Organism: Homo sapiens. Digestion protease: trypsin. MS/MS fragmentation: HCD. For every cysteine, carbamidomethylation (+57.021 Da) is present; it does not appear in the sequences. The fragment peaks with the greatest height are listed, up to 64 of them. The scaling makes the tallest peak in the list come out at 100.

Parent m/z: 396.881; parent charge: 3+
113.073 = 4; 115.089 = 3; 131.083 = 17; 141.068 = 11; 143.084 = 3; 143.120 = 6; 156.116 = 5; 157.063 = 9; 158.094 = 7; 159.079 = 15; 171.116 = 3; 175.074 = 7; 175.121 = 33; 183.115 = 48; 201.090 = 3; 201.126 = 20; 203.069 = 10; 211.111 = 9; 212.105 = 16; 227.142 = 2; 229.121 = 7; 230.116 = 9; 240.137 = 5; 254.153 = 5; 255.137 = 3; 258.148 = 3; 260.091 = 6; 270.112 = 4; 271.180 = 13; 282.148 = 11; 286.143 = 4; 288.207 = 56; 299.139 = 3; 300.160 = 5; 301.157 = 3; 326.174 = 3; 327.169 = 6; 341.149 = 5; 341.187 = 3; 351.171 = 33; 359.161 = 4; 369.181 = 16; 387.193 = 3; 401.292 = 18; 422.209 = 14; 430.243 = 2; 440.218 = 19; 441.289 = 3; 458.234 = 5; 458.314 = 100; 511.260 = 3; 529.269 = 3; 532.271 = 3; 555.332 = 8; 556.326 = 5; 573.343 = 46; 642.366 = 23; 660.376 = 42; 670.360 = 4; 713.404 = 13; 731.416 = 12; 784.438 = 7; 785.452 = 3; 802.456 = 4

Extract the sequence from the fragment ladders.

The precursor appears at m/z 396.881 with charge 3+; its neutral mass is 1187.621 Da.

y ladder from the C-terminus, baseline water + proton = 19.018:
y1 175.121: +156.103 = R
y2 288.207: +113.086 = L/I
y3 401.292: +113.085 = L/I
y4 458.314: +57.022 = G
y5 573.343: +115.029 = D
y6 660.376: +87.033 = S
y7 731.416: +71.040 = A
y8 802.456: +71.040 = A
Beyond the last y ion, up to the whole peptide (MH+): 386.17 = a stretch that the mass alone does not identify

Start at 1.007 (a proton) and follow the b series from the N-terminus:
b2 229.121: +228.114 = a gap, perhaps D + L/I, or E + V
b3 300.160: +71.039 = A
b4 387.193: +87.033 = S
b5 458.234: +71.041 = A
b6 529.269: +71.035 = A

Reading, N- to C-terminus: [gap 228.114]ASAASDGLLR (unresolved stretches are given as masses). Mass does not tell L from I, so L stands for either.

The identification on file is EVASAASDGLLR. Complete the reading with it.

Gap 228.114 -> EV (228.111)
Calculated mass 1187.615 Da; observed 1187.621 Da.

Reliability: 99%
Marked peaks: 458.31 y(4), 288.21 y(2), 573.34 y(5), 660.38 y(6), 175.12 y(1), 642.37 y(6)-H2O, 201.13 a(2), 440.22 b(5)-H2O, 401.29 y(3), 131.08 internal AS-CO, 212.11 internal ASA-H2O, 369.18 b(4)-H2O, 159.08 internal AS, 271.18 y(2)-NH3, 713.40 y(7)-H2O, 731.42 y(7), 141.07 internal AS-H2O, 282.15 b(3)-H2O, 203.07 internal SD, 211.11 b(2)-H2O, 230.12 internal ASA, 555.33 y(5)-H2O, 229.12 b(2), 175.07 internal SD-CO, 784.44 y(8)-H2O, 158.09 y(1)-NH3, 143.12 internal VA-CO, 260.09 internal SDG, 458.23 b(5), 300.16 b(3), 240.14 internal VAS-H2O, 802.46 y(8), 286.14 internal DGL, 115.09 internal AA-CO, 441.29 y(4)-NH3, 387.19 b(4), 301.16 internal ASAA, 171.12 internal VA, 511.26 b(6)-H2O, 143.08 internal AA, 529.27 b(6), 258.15 internal VAS